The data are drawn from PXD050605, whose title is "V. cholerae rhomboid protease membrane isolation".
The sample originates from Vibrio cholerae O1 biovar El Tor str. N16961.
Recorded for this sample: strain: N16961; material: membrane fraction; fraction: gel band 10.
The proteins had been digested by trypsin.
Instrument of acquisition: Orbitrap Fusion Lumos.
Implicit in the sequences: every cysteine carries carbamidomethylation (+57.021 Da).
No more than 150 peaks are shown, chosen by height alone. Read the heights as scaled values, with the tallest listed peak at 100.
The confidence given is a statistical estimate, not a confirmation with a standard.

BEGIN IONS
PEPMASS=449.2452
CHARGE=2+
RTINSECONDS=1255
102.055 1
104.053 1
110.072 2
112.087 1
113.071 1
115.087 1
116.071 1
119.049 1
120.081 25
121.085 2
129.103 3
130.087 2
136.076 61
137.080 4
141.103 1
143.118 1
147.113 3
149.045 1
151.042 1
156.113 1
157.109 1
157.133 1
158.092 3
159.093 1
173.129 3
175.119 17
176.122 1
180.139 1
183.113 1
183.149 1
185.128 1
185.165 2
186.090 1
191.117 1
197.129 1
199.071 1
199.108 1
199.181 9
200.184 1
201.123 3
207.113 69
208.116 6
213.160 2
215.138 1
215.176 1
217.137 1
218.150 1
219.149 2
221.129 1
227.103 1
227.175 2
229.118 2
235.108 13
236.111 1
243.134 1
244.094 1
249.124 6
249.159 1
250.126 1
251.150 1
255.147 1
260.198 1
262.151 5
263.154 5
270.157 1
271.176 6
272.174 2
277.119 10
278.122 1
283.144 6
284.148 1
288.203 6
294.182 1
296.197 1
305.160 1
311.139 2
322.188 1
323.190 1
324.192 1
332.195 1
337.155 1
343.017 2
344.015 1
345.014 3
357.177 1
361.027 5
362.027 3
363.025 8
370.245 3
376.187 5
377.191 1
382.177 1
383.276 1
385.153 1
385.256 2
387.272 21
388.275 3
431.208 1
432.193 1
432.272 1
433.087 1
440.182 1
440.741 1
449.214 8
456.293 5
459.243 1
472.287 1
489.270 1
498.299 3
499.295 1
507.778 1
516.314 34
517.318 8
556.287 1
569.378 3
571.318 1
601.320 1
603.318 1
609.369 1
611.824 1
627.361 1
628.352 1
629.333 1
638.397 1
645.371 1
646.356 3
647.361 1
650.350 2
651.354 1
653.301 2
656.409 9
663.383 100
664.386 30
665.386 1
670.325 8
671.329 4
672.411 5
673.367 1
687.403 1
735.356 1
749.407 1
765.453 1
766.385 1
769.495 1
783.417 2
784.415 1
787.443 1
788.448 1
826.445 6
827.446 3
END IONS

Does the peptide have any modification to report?
Modifications to report: none.

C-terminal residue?
Residue: arginine (R).

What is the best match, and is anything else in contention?
AYFEVLR
ID confidence: confident, 99%

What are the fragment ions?
ion	m/z
y5	663.383
a2	207.113
immonium Y	136.076
y4	516.314
y5 isotope	664.386
immonium F	120.081
y3	387.272
y1	175.119
b2	235.108
int(FE)	277.119
y4 isotope	517.318
int(FE-CO)	249.124
y2-NH3	271.176
a2 isotope	208.116
y6	826.445
y2	288.203
int(YF-CO)	283.144
int(FEV)	376.187
immonium Y isotope	137.080
int(EV-CO)	201.123
y4-H2O	498.299
y3 isotope	388.275
y5-NH3	646.356
y1-NH3	158.092
y6 isotope	827.446
y3-NH3	370.245
immonium F isotope	121.085
int(VL)	213.160
int(VL-CO)	185.165
int(EV)	229.118
int(YF)	311.139
b2 isotope	236.111
y5++	332.195
immonium E	102.055
int(FE) isotope	278.122
y1 isotope	176.122
y5-H2O	645.371
y5-NH3 isotope	647.361
b3	382.177
int(YF-CO) isotope	284.148
int(FEVL)	489.270
int(FE-CO) isotope	250.126
y5 2nd isotope	665.386
immonium R-NH3	112.087
int(YFE)	440.182
y1-H2O	157.109
int(FEV) isotope	377.191